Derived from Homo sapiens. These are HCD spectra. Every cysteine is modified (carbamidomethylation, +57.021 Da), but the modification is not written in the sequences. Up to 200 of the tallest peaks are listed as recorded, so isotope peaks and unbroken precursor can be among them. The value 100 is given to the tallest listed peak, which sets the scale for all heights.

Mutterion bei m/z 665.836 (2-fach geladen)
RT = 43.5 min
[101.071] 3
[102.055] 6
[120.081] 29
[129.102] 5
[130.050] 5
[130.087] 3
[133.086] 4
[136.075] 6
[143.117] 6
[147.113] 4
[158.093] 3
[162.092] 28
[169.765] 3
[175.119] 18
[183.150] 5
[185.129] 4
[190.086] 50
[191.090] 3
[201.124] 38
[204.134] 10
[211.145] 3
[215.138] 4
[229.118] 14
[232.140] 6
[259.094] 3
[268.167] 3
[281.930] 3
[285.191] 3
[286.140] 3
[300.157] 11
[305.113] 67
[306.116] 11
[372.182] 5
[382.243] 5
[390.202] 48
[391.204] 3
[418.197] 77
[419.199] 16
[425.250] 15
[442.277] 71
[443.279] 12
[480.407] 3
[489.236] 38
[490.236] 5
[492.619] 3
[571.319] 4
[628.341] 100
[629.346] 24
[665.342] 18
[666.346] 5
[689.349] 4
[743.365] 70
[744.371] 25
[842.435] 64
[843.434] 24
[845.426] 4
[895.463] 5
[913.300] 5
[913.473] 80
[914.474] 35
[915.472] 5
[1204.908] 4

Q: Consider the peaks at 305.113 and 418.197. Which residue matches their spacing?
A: Here the gap is 113.084, a match for leucine or isoleucine (L/I) with its residue mass of 113.084.

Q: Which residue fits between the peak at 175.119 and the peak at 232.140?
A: The spacing of 57.021 matches glycine (G), whose residue mass is 57.021.

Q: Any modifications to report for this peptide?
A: Yes, it has acetylation on the N-terminus.

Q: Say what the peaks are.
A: 102.06 E immonium, 120.08 F immonium, 158.09 y1-NH3, 162.09 a1, 175.12 y1, 183.15 internal PL-CO, 185.13 internal IA, 190.09 b1, 191.09 b1+i, 201.12 internal DI-CO, 211.15 internal PL, 229.12 internal DI, 232.14 y2, 268.17 internal PLG, 286.14 internal AVD, 300.16 internal DIA, 305.11 b2, 306.12 b2+i, 390.20 a3, 391.20 a3+i, 418.20 b3, 419.20 b3+i, 425.25 y4-NH3, 442.28 y4, 443.28 y4+i, 489.24 b4, 490.24 b4+i, 571.32 y5, 628.34 y6, 629.35 y6+i, 743.37 y7, 744.37 y7+i, 842.44 y8, 843.43 y8+i, 895.46 y9-H2O, 913.47 y9, 914.47 y9+i, 915.47 y9+2i

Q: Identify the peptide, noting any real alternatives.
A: [+42.0106]-FDIAVDGEPLGR
Match probability: 0.99